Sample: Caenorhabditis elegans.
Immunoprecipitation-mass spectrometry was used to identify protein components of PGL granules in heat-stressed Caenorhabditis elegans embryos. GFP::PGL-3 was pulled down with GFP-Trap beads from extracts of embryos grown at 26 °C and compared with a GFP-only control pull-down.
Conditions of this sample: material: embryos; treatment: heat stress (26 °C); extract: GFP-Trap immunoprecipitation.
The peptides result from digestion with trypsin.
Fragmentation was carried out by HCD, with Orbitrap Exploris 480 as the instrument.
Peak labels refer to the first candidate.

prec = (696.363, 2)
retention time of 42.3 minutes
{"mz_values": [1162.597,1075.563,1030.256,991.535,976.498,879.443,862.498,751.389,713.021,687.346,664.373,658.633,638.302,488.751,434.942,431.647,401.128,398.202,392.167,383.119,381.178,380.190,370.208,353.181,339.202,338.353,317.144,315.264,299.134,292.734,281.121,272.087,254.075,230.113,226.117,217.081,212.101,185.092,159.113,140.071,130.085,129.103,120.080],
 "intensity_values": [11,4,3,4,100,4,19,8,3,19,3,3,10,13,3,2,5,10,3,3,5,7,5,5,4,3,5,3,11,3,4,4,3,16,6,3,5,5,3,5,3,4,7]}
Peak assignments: 392.17 (y3 +C(cam)GR); 638.30 (y5 +FV); 751.39 (y6 +I); 879.44 (y7 +Q); 976.50 (y8 +P); 488.75 (y8++); 1075.56 (y9 +V); 1162.60 (y10 +S); 230.11 (b2 +QT); 317.14 (b3 +S); 212.10 (b2-H2O); 299.13 (b3-H2O); 398.20 (b4-H2O); 687.35 (p-H2O++); 226.12 (PQ internal); 339.20 (PQI internal); 120.08 (immonium F)
Peptide call: QTSVPQIFVC(cam)GR (confidence 0.90)
Mods: carbamidomethylation on C10 | Monoisotopic mass: 1390.7027 Da | Share of listed intensity explained: 67% | Bond coverage: 7 of 11 | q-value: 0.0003 | Protein: Glutaredoxin domain-containing protein (glrx-21, Q9N4P2) | Taxon: Caenorhabditis elegans | Observed mass: 1390.711 Da